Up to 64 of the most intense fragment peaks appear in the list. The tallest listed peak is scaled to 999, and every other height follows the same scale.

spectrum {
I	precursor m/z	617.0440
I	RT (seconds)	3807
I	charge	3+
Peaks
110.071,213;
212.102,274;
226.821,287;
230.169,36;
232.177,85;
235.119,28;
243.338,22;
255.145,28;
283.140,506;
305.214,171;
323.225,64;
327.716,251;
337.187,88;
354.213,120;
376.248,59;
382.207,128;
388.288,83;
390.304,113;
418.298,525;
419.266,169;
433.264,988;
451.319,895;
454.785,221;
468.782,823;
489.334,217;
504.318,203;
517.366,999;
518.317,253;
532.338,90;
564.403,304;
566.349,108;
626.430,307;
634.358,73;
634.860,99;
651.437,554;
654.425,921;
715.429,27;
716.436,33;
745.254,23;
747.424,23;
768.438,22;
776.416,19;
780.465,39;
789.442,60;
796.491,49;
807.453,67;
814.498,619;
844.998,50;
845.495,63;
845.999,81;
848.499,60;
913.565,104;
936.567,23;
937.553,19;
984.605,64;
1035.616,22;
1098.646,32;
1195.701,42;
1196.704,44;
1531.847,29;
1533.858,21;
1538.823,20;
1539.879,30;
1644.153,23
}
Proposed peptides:
  [TMTpro]-LVHPNAVYSIK[TMTpro] (confident, 99%)
Modifications: a TMTpro tag on the N-terminus and a TMTpro tag on K11 | Monoisotopic mass: 1848.1118 Da | Precursor mass error: -0.9 ppm | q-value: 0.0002 | Precursor neutral mass: 1848.110 Da | Order taken from the database: none
Peaks accounted for:
* 517.37 = b2
* 433.26 = b5^2+
* 654.43 = b3
* 451.32 = y1
* 468.78 = b6^2+
* 814.50 = y4
* 651.44 = y3
* 418.30 = b1
* 283.14 = int(PNA)
* 626.43 = a3
* 564.40 = y2
* 212.10 = int(PN)
* 518.32 = b7^2+
* 327.72 = b3^2+
* 110.07 = H immonium
* 305.21 = tag ion
* 382.21 = int(PNAV)
* 390.30 = a1
* 913.57 = y5
* 634.86 = b9-18^2+ isotope
* 634.36 = b9-18^2+
* 984.61 = y6
* 848.50 = b5-17
* 796.49 = y4-18
* 1196.70 = y8 isotope
* 1195.70 = y8
* 1098.65 = y7
* 235.12 = int(HP)

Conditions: Protease used: trypsin. Instrument used: Orbitrap Fusion Lumos.